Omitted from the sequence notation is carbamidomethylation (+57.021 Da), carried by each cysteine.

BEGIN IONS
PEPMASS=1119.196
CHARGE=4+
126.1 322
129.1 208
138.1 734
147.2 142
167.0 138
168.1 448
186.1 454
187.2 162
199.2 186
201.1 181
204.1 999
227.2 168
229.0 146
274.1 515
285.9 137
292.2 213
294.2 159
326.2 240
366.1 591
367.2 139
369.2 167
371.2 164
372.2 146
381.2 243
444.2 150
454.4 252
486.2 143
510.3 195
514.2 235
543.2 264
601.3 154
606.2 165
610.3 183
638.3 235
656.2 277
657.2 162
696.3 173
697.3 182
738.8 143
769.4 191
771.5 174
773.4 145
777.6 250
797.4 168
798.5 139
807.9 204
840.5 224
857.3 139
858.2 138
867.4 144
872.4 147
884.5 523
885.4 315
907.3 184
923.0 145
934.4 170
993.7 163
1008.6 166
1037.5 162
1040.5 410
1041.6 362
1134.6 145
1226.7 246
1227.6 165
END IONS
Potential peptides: unidentified

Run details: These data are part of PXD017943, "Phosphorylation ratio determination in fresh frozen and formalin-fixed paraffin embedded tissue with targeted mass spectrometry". Sample source (organism): Homo sapiens. The instrument used was Orbitrap Fusion Lumos. Fragments were measured at unit resolution, so match them within 0.5 m/z.